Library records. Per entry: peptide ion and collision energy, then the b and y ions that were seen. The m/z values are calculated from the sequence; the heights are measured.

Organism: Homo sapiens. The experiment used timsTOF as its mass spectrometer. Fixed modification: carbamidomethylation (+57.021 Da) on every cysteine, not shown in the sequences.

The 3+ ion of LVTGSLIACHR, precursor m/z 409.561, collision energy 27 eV
mass=385.211; abundance=607; annotation=y6++ / mass=472.209; abundance=281; annotation=y3 /
mass=543.246; abundance=511; annotation=y4 / mass=656.330; abundance=1000; annotation=y5 /
mass=769.414; abundance=319; annotation=y6 / mass=856.446; abundance=259; annotation=y7 /
mass=913.467; abundance=422; annotation=y8

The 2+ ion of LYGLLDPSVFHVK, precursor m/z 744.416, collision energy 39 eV
mass=277.155; abundance=590; annotation=b2 / mass=334.176; abundance=1000; annotation=b3 /
mass=383.240; abundance=265; annotation=y3 / mass=447.260; abundance=385; annotation=b4 /
mass=530.309; abundance=235; annotation=y4 / mass=560.344; abundance=458; annotation=b5 /
mass=629.377; abundance=361; annotation=y5 / mass=675.371; abundance=470; annotation=b6 /
mass=716.409; abundance=464; annotation=y6 / mass=813.462; abundance=675; annotation=y7 /
mass=928.489; abundance=380; annotation=y8 / mass=1041.573; abundance=349; annotation=y9 /
mass=1154.657; abundance=139; annotation=y10 / mass=1211.678; abundance=271; annotation=y11 /
mass=1374.742; abundance=235; annotation=y12

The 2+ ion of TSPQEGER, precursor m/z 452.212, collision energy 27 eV
mass=304.162; abundance=339; annotation=y2 / mass=361.183; abundance=195; annotation=y3 /
mass=490.226; abundance=564; annotation=y4 / mass=600.262; abundance=327; annotation=b6 /
mass=618.284; abundance=899; annotation=y5 / mass=715.337; abundance=1000; annotation=y6 /
mass=802.369; abundance=175; annotation=y7

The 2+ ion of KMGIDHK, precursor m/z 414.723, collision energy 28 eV
mass=284.172; abundance=398; annotation=y2 / mass=399.199; abundance=1000; annotation=y3 /
mass=430.248; abundance=217; annotation=b4 / mass=512.283; abundance=312; annotation=y4 /
mass=545.275; abundance=355; annotation=b5 / mass=569.304; abundance=304; annotation=y5 /
mass=682.334; abundance=348; annotation=b6 / mass=700.345; abundance=464; annotation=y6

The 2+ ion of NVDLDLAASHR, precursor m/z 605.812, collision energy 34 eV
mass=329.146; abundance=312; annotation=b3 / mass=399.210; abundance=688; annotation=y3 /
mass=470.247; abundance=885; annotation=y4 / mass=541.284; abundance=1000; annotation=y5 /
mass=654.368; abundance=240; annotation=y6 / mass=769.395; abundance=740; annotation=y7 /
mass=882.479; abundance=365; annotation=y8 / mass=997.506; abundance=135; annotation=y9

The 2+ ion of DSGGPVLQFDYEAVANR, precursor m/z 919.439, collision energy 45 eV
mass=360.199; abundance=448; annotation=y3 / mass=459.267; abundance=538; annotation=y4 /
mass=513.230; abundance=462; annotation=b6 / mass=530.305; abundance=579; annotation=y5 /
mass=626.314; abundance=497; annotation=b7 / mass=754.373; abundance=359; annotation=b8 /
mass=822.410; abundance=427; annotation=y7 / mass=901.441; abundance=324; annotation=b9 /
mass=937.437; abundance=1000; annotation=y8 / mass=1084.506; abundance=462; annotation=y9 /
mass=1212.564; abundance=228; annotation=y10 / mass=1325.648; abundance=62; annotation=y11 /
mass=1424.717; abundance=310; annotation=y12

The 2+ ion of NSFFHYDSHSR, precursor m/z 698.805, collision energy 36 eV
mass=349.151; abundance=961; annotation=b3 / mass=601.269; abundance=610; annotation=y5 /
mass=633.278; abundance=870; annotation=b5 / mass=764.332; abundance=1000; annotation=y6 /
mass=901.391; abundance=364; annotation=y7 / mass=911.368; abundance=493; annotation=b7 /
mass=1048.459; abundance=299; annotation=y8

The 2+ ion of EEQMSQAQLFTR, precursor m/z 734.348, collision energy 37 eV
mass=387.151; abundance=516; annotation=b3 / mass=423.235; abundance=926; annotation=y3 /
mass=536.319; abundance=1000; annotation=y4 / mass=664.378; abundance=769; annotation=y5 /
mass=735.415; abundance=748; annotation=y6 / mass=863.473; abundance=411; annotation=y7 /
mass=950.505; abundance=474; annotation=y8 / mass=1081.546; abundance=368; annotation=y9

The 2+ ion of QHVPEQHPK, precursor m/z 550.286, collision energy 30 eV
mass=266.125; abundance=567; annotation=b2 / mass=365.193; abundance=500; annotation=b3 /
mass=509.283; abundance=270; annotation=y4 / mass=591.289; abundance=459; annotation=b5 /
mass=638.326; abundance=297; annotation=y5 / mass=735.378; abundance=1000; annotation=y6 /
mass=834.447; abundance=426; annotation=y7 / mass=856.406; abundance=61; annotation=b7

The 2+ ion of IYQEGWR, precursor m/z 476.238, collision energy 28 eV
mass=405.213; abundance=128; annotation=b3 / mass=418.220; abundance=456; annotation=y3 /
mass=547.262; abundance=263; annotation=y4 / mass=675.321; abundance=1000; annotation=y5 /
mass=838.384; abundance=653; annotation=y6

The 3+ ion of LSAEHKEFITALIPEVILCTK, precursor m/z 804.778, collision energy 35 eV
mass=408.191; abundance=551; annotation=y3 / mass=480.265; abundance=687; annotation=y8++ /
mass=521.275; abundance=215; annotation=y4 / mass=536.807; abundance=542; annotation=y9++ /
mass=614.322; abundance=556; annotation=b11++ / mass=670.864; abundance=1000; annotation=b12++ /
mass=727.406; abundance=406; annotation=b13++ / mass=733.428; abundance=234; annotation=y6 /
mass=862.470; abundance=402; annotation=y7 / mass=959.523; abundance=481; annotation=y8 /
mass=1072.607; abundance=313; annotation=y9 / mass=1340.721; abundance=145; annotation=b12 /
mass=1357.776; abundance=299; annotation=y12 / mass=1453.805; abundance=107; annotation=b13

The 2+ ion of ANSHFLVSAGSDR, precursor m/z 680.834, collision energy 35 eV
mass=377.178; abundance=450; annotation=y3 / mass=410.178; abundance=333; annotation=b4 /
mass=434.199; abundance=315; annotation=y4 / mass=505.237; abundance=973; annotation=y5 /
mass=557.247; abundance=1000; annotation=b5 / mass=592.269; abundance=450; annotation=y6 /
mass=670.331; abundance=838; annotation=b6 / mass=691.337; abundance=496; annotation=y7 /
mass=769.399; abundance=640; annotation=b7 / mass=804.421; abundance=928; annotation=y8 /
mass=951.489; abundance=748; annotation=y9 / mass=1088.548; abundance=360; annotation=y10